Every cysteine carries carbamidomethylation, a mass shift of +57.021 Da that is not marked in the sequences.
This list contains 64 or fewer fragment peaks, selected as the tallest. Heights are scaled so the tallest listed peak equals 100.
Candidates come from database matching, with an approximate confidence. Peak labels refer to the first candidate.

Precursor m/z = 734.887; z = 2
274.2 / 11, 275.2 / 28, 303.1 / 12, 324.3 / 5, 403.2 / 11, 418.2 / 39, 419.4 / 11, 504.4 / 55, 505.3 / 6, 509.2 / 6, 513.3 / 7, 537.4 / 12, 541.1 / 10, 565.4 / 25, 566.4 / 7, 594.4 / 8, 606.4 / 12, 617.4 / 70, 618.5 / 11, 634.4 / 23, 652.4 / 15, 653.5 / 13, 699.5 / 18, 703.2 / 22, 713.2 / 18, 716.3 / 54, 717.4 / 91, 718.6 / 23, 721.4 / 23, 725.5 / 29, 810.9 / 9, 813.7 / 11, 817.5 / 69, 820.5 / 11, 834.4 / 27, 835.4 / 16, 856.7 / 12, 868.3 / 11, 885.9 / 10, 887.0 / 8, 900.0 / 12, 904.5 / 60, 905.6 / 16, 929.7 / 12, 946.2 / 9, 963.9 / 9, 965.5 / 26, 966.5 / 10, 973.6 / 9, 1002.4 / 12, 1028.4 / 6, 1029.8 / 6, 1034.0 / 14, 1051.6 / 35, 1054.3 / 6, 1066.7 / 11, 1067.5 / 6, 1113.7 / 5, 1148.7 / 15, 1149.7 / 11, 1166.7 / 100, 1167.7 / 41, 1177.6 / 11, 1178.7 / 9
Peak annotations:
- y2 +VR, 274.2
- y3 +E, 403.2
- y4 +T, 504.4
- y5 +I, 617.4
- y7 +SI, 817.5
- y8 +S, 904.5
- y9 +F, 1051.6
- y10 +D, 1166.7
- b2 +[+26.0157]-YL, 303.1
- b3 +D, 418.2
- b4 +F, 565.4
- b5 +S, 652.4
- b8 +SII, 965.5
- b9 +T, 1066.7
- b5-H2O, 634.4
- b6-H2O, 721.4
- b7-H2O, 834.4
- b10-H2O, 1177.6
- a2, 275.2
- a4, 537.4
- b3 13C, 419.4
- y4 13C, 505.3
- b4 13C, 566.4
- y5 13C, 618.5
- b7-H2O 13C, 835.4
- y8 13C, 905.6
- b8 13C, 966.5
- b9 13C, 1067.5
- y10 13C, 1167.7
- b10-H2O 13C, 1178.7
Assignment: [+26.0157]-YLDFSSIITEVR
ID confidence: likely
Lower-ranked matches: none found
Measured neutral mass: 1467.759 Da

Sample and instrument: The protease here was trypsin. Spectra from LTQ Orbitrap Velos. Fragments were measured at unit resolution, so match them within 0.5 m/z.